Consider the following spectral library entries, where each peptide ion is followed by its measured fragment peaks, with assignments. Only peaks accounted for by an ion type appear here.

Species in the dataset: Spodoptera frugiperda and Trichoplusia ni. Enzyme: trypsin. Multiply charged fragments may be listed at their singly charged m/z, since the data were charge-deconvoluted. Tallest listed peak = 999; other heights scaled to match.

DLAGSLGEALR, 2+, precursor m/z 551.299
129.066 | 21 [int AG]; 157.134 | 20 [int LA-CO]; 158.092 | 28 [y1-NH3]; 171.113 | 17 [int LG]; 175.119 | 170 [y1]; 185.129 | 23 [int LA]; 198.087 | 20 [int AGS-H2O]; 201.123 | 999 [a2];
216.098 | 43 [int AGS]; 229.118 | 372 [b2]; 258.108 | 31 [int GEA]; 271.175 | 31 [y2-NH3]; 288.203 | 20 [y2]; 300.155 | 56 [b3]; 329.182 | 15 [a4]; 342.213 | 23 [y3-NH3];
357.177 | 17 [b4]; 359.240 | 99 [y3]; 426.199 | 23 [b5-H2O]; 488.283 | 39 [y4]; 528.281 | 20 [y5-NH3]; 545.304 | 323 [y5]; 658.388 | 144 [y6]; 727.407 | 24 [y7-H2O];
745.420 | 117 [y7]; 802.441 | 429 [y8]; 855.464 | 50 [y9-H2O]; 873.478 | 448 [y9]
How sure: confident

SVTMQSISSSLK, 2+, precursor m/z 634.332
129.102 | 58 [y1-H2O]; 147.113 | 233 [y1]; 159.113 | 999 [a2]; 187.108 | 438 [b2]; 205.101 | 207 [int TM-CO]; 233.097 | 186 [int TM]; 260.197 | 76 [y2]; 270.145 | 277 [b3-H2O];
288.155 | 339 [b3]; 416.232 | 78 [y8-H2O++]; 434.259 | 97 [y4]; 521.294 | 489 [y5]; 532.274 | 67 [y10-H2O++]; 721.410 | 824 [y7]; 831.457 | 64 [y8-H2O]; 832.440 | 318 [y8-NH3];
849.468 | 957 [y8]; 980.511 | 540 [y9]; 1064.521 | 134 [y10-NH3]; 1081.549 | 614 [y10]
How sure: confident

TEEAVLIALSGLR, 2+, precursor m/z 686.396
175.119 | 56 [y1]; 201.087 | 49 [int EA]; 203.103 | 218 [a2]; 213.087 | 23 [b2-H2O]; 227.175 | 26 [int LI]; 231.098 | 336 [b2]; 300.155 | 26 [int EAV]; 330.130 | 22 [int EEA];
345.225 | 75 [y3]; 360.141 | 183 [b3]; 413.167 | 52 [b4-H2O]; 431.177 | 285 [b4]; 432.258 | 103 [y4]; 502.249 | 54 [a5]; 512.235 | 76 [b5-H2O]; 530.248 | 80 [b5];
545.344 | 117 [y5]; 616.378 | 490 [y6]; 625.323 | 23 [b6-H2O]; 643.325 | 18 [b6]; 729.463 | 630 [y7]; 842.546 | 999 [y8]; 941.614 | 405 [y9]; 1012.651 | 292 [y10];
1141.694 | 406 [y11]
How sure: confident

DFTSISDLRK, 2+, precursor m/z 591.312
120.081 | 57 [imm. F]; 129.102 | 23 [y1-H2O]; 147.112 | 24 [y1]; 161.092 | 16 [int TS-CO]; 171.077 | 34 [int TS-H2O]; 173.129 | 71 [int SI-CO]; 189.087 | 18 [int TS]; 201.124 | 22 [int SI];
235.108 | 790 [a2]; 263.103 | 378 [b2]; 303.214 | 19 [y2]; 346.141 | 90 [b3-H2O]; 364.151 | 108 [b3]; 366.224 | 19 [y6++]; 416.298 | 368 [y3]; 433.173 | 183 [b4-H2O];
451.258 | 57 [y8-H2O++]; 518.262 | 14 [b9++]; 531.325 | 82 [y4]; 546.262 | 25 [b5-H2O]; 618.358 | 674 [y5]; 731.444 | 382 [y6]; 800.460 | 16 [y7-H2O]; 801.446 | 14 [y7-NH3];
818.474 | 849 [y7]; 901.511 | 52 [y8-H2O]; 919.522 | 999 [y8]; 1066.594 | 40 [y9]
How sure: confident

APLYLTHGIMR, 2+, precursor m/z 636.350
136.076 | 122 [imm. Y]; 141.102 | 151 [a2]; 169.097 | 340 [b2]; 175.119 | 146 [y1]; 183.149 | 138 [int PL-CO]; 211.144 | 113 [int PL]; 282.181 | 383 [b3]; 306.156 | 87 [y2];
374.208 | 95 [int PLY]; 476.265 | 126 [y4]; 495.770 | 106 [y8++]; 552.305 | 92 [y9++]; 613.322 | 365 [y5]; 714.372 | 984 [y6]; 827.456 | 823 [y7]; 990.524 | 999 [y8];
1103.614 | 546 [y9]; 1200.654 | 634 [y10]
How sure: confident